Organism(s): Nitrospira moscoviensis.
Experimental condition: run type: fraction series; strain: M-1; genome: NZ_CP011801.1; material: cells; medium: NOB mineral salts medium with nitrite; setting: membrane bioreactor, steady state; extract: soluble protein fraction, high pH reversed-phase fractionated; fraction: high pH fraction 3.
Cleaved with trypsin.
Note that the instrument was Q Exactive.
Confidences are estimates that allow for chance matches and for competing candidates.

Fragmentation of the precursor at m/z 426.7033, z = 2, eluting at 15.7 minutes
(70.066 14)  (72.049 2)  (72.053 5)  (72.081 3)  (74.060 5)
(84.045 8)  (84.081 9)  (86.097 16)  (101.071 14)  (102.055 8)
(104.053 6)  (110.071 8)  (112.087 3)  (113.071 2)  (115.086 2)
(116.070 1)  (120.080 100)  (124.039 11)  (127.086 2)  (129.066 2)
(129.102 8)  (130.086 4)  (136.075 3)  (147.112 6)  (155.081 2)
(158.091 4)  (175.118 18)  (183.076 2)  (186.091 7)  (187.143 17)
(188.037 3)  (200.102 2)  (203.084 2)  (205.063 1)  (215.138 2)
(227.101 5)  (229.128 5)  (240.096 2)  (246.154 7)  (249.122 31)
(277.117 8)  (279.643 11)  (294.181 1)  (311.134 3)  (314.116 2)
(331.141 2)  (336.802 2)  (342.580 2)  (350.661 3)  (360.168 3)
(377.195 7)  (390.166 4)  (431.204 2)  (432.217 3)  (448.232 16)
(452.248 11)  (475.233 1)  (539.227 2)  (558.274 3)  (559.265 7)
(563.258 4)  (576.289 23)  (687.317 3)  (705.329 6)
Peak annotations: y1+ 175.118, y2+ 246.154, y3+ 377.195, y4+ 448.232, y5+ 576.289, y6+ 705.329, b2+ 277.117, y1-NH3+ 158.091, y2-NH3+ 229.128, y3-NH3+ 360.168, y4-NH3+ 431.204, y5-NH3+ 559.265, y6-H2O+ 687.317, a2+ 249.122, internal-QA 200.102, internal-AM 203.084, internal-QAM 331.141, imm. E-H2O 84.045, imm. Q 101.071, imm. E 102.055, imm. M 104.053, imm. R-NH3 112.087, imm. F 120.080
Call: FEQAMAR 99%
PTMs: none | Molecular formula: C36H57N11O11S | Precursor mass error: -4.6 ppm | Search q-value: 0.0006 | Taxon: Nitrospira moscoviensis | Neutral mass: 851.392 Da | Residues whose order the peaks leave open: none